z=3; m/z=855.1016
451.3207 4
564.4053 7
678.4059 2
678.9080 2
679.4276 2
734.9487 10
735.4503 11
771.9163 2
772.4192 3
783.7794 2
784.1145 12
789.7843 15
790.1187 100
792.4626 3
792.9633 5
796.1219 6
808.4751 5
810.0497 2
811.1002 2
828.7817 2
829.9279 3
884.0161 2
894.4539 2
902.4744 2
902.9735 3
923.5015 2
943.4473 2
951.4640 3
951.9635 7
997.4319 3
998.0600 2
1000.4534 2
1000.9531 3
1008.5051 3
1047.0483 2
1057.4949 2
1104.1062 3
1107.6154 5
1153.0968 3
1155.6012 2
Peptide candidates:
#1 [TMTpro]-S[Phospho]NNS[Phospho]IDLK[TMTpro]DEDIK[TMTpro]: 99%
Chemical formula: C85[13C]21H180N20[15N]6O41P2; Calculated mass: 2562.2801 Da; Precursor mass error: +1.1 ppm; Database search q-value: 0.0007; Protein: Regulator of chromosome condensation, putative (PF3D7_0711500, C0H4M6); Position in protein: 187-199; Taxon: Plasmodium falciparum; Neutral mass: 2562.283 Da
Peaks accounted for: 735.4503 [y7++ 13C], 734.9487 [y7++], 564.4053 [y2], 792.9633 [y8++ 13C], 808.4751 [y4], 451.3207 [y1], 1000.9531 [b11++ 13C], 792.4626 [y8++], 772.4192 [b8-H3PO4++ 13C], 997.4319 [b6-H3PO4], 951.4640 [b11-H3PO4++], 678.9080 [y6++ 13C], 771.9163 [b8-H3PO4++], 923.5015 [y5], 678.4059 [y6++], 679.4276 [y3], 1000.4534 [b11++]

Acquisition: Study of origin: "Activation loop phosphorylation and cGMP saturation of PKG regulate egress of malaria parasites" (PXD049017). Source organism: Plasmodium falciparum 3D7. Conditions of this sample: strain: 3D7; material: schizonts; treatment: compound 2 for 2 h then washout for 15 min; extract: phosphopeptides (SMOAC TiO2 and Fe-NTA), high pH reversed-phase fraction; tmt mix: PKG-GFP control, pkg T695A and pkg T695E lines (rapamycin treated), 3 biological x 2 technical replicates; fraction: 4. The proteins underwent trypsin digestion. Fragmentation: CID; instrument: Orbitrap Eclipse.